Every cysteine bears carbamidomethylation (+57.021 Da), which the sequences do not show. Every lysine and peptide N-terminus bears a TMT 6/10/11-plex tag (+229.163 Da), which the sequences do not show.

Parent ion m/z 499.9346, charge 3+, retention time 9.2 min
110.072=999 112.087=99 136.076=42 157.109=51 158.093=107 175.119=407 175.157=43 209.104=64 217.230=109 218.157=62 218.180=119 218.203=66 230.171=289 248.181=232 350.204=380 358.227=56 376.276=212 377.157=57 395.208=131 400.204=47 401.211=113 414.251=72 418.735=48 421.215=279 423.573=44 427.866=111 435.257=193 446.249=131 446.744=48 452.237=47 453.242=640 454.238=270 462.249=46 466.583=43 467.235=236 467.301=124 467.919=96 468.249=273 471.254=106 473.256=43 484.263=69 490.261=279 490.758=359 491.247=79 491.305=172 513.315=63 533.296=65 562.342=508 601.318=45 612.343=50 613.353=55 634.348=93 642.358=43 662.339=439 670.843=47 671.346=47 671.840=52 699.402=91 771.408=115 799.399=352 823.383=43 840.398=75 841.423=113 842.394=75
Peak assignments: {"376.276": "y1", "491.305": "y2", "562.342": "y3", "699.402": "y4", "350.204": "y4^2+", "418.735": "y5^2+", "533.296": "b3", "662.339": "b4", "799.399": "b5", "400.204": "b5^2+", "634.348": "a4", "771.408": "a5", "110.072": "immonium H", "230.171": "intact tag"}
Match: ATMEHHADK
Estimated confidence: 0.99
Runners-up: none
PTMs: only the fixed ones | Calculated monoisotopic mass: 1496.7811 Da | Error: +0.6 ppm | Backbone bonds with an ion: 6 of 8 | Source protein: [Pyruvate dehydrogenase (acetyl-transferring)] kinase isozyme 1, mitochondrial (Pdk1, Q63065) | Location: 285-293 | Taxon: Rattus norvegicus

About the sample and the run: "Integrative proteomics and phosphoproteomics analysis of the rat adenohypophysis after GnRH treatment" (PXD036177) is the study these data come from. The sample under study is from Rattus norvegicus. Sample details: material: adenohypophysis; multiplexed conditions: negative control and GnRH (gonadorelin) treated. The digest was prepared with trypsin. MS2 spectra: HCD, acquired on Q Exactive HF.